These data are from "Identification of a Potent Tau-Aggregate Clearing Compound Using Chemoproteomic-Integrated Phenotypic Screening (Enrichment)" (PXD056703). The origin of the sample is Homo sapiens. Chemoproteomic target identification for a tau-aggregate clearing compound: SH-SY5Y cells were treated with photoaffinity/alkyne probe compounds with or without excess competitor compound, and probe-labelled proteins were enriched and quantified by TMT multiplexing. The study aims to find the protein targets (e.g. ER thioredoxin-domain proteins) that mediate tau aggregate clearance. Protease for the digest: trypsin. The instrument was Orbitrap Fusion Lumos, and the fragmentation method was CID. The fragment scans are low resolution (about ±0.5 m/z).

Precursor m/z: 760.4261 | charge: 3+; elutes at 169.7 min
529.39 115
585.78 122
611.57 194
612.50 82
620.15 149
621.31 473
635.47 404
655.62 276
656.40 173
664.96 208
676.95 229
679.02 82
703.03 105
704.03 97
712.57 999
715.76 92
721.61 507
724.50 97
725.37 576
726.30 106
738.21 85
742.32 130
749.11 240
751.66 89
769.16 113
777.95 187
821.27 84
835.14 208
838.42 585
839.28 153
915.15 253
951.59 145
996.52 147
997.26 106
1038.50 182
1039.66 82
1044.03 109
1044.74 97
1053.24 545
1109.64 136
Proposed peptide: DK(tmt)ELTGALIASLINC(cam)YIR
Certainty: 99%
Molecular formula: C98[13C]4H172N25[15N]O30S
Precursor mass error: +0.3 ppm
From protein: Nuclear pore complex protein Nup155 (NUP155, O75694)
Location: 830-847
Taxon: Homo sapiens
Precursor neutral mass: 2278.256 Da
Stretches of unproven order: D1-L8
Peak assignments: y5 at 725.37 | y6 at 838.42 | y7 at 951.59 | y8 at 1038.50 | y9 at 1109.64 | b8^2 at 529.39 | b10^2 at 621.31 | b11^2 at 664.96 | b12^2 at 721.61 | b13^2 at 777.95 | b14^2 at 835.14 | b15^2 at 915.15 | b16^2 at 996.52 | b17^2 at 1053.24 | b12-H2O^2 at 712.57 | b13-H2O^2 at 769.16 | y5 isotope at 726.30 | y6 isotope at 839.28